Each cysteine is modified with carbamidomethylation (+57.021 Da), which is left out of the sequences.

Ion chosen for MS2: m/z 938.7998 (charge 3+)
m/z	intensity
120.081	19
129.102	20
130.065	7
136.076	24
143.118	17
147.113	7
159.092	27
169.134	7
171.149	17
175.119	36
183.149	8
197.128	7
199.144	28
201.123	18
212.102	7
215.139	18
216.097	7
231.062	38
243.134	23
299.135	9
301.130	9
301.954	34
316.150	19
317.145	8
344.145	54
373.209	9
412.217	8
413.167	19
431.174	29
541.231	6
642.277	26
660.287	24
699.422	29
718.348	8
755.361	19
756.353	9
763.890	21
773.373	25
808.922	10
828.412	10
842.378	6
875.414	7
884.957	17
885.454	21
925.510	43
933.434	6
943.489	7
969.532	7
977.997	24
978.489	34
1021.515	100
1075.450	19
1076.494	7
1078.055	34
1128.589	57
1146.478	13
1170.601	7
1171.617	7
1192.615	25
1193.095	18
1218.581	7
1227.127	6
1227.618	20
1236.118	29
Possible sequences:
1) DDLSQTISWLESQEEKPEPGEIKR (99%)
Mods: none
Chemical formula: C121H192N32O45
Calculated monoisotopic mass: 2813.3719 Da
Error: +2.0 ppm
Explained intensity: 69%
Cleavages seen: 13 of 23
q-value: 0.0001
Precursor neutral mass: 2813.378 Da
Fragment ions: y17^2 at 1021.52; y19^2 at 1128.59; b3 at 344.15; y8 at 925.51; b2 at 231.06; y1 at 175.12; y18^2 at 1078.06; b4 at 431.17; y6 at 699.42; y21^2 at 1236.12; immonium W at 159.09; b6-H2O at 642.28; y20^2 at 1192.62; b7 at 773.37; y16^2 at 978.00; b6 at 660.29; internal LE at 243.13; y15^2 iso1 at 885.45; y13^2 at 763.89; y21-NH3^2 at 1227.62; b7-H2O at 755.36; a3 at 316.15; b4-H2O at 413.17; internal TI at 215.14; internal LS at 201.12; y15^2 at 884.96; y14^2 at 828.41; b7-NH3 at 756.35; internal SQT-H2O at 299.14; internal SQT at 317.15; internal TI-H2O at 197.13; internal SQ at 216.10; b5-H2O at 541.23; y21-H2O^2 at 1227.13; b8-H2O at 842.38

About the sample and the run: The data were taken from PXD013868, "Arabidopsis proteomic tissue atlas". Sample origin: Arabidopsis thaliana. Sample conditions: strain: Columbia-0; genotype: wild type. The protease used was trypsin. Peptides were fragmented with HCD and the spectra were recorded on Q Exactive HF.